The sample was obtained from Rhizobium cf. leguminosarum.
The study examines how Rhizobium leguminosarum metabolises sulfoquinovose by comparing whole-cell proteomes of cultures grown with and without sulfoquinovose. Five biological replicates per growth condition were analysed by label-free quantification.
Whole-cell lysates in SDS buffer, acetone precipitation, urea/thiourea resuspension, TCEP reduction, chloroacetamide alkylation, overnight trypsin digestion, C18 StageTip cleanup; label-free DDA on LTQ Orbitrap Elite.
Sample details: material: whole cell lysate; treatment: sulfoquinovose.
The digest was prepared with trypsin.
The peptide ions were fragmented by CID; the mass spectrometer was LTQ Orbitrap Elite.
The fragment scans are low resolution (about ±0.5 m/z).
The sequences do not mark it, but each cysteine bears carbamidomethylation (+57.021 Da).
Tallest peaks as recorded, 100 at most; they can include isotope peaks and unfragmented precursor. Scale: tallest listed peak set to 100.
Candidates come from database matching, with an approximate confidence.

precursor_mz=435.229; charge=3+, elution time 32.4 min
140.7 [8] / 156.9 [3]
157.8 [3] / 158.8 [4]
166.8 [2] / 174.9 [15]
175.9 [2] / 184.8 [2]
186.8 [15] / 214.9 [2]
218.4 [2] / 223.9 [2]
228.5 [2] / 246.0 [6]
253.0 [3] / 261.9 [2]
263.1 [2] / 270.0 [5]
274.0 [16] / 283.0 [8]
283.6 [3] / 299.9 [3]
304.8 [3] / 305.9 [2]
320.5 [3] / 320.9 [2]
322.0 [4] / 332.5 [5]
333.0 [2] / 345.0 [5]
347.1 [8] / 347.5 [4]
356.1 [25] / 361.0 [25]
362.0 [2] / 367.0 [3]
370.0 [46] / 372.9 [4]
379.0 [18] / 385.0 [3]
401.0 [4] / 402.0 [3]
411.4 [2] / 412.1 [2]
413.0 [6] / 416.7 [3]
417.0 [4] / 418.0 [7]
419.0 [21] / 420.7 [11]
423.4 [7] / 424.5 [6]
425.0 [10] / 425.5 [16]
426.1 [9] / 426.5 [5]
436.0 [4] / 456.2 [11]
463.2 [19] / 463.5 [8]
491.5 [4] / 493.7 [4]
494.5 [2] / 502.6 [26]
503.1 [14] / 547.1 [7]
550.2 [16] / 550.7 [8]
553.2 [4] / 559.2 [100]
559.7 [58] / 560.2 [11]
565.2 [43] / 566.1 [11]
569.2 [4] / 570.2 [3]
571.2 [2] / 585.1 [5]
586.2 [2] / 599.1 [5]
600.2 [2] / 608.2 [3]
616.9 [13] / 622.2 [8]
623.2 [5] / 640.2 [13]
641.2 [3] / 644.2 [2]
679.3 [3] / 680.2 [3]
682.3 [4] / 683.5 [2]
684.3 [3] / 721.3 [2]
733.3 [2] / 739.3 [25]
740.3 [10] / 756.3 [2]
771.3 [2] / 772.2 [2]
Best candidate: ADIRPSVEGGFR
Confidence: 99%
Modifications: none; Formula: C56H90N18O18; Theoretical neutral mass: 1302.6680 Da; Bond coverage: 10 of 11; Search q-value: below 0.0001
Fragment assignments: 174.9 y1 | 322.0 y2 | 379.0 y3 | 565.2 y5 | 502.6 y9++ | 559.2 y10++ | 616.9 y11++ | 186.8 b2 | 299.9 b3 | 456.2 b4 | 553.2 b5 | 640.2 b6 | 739.3 b7 | 370.0 b7++ | 463.2 b9++ | 419.0 y4-NH3 | 547.1 y5-H2O | 550.2 y10-H2O++ | 622.2 b6-H2O | 361.0 y3-H2O or b7-H2O++ | 566.1 y5 M+1 | 641.2 b6 M+1 | 740.3 b7 M+1